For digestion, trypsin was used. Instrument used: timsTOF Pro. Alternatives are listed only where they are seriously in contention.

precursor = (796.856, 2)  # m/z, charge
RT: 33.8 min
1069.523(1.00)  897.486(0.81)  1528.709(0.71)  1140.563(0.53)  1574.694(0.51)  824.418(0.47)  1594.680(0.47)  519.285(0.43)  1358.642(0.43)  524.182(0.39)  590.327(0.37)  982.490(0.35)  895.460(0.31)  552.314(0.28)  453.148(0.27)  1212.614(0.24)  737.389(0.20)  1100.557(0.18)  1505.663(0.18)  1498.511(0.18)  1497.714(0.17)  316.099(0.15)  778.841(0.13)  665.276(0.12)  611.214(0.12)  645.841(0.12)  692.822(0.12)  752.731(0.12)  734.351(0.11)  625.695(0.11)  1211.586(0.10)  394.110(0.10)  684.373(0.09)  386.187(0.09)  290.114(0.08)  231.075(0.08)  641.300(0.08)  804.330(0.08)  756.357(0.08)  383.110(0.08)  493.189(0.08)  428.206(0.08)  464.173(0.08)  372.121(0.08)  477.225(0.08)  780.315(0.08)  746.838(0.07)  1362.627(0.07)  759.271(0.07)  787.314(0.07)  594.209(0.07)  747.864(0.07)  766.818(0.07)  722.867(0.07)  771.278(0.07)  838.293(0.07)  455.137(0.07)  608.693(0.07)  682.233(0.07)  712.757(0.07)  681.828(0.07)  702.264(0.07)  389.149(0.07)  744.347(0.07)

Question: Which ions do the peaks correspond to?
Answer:
y5	519.285
y6	590.327
y7	737.389
y8	824.418
y9	895.460
y10	982.490
y11	1069.523
y12	1140.563
y13	1211.586
y14	1358.642
y15	1505.663
b4	453.148
b5	524.182
b6	611.214
b4-CH4SO	389.149
b9-H2O	838.293
int(M[Oxidation]AA)	290.114

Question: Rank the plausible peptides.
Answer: SM[Oxidation]M[Oxidation]AASSASFAGSLSR
Probability correct: 99%
Runners-up: none

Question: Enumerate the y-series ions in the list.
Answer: y5, y6, y7, y8, y9, y10, y11, y12, y13, y14 and y15.

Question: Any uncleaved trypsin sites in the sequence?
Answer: Missed sites: 0.

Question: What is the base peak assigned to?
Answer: m/z 1069.523 represents y11, namely the last 11 residues (SSASFAGSLSR), charge 1+.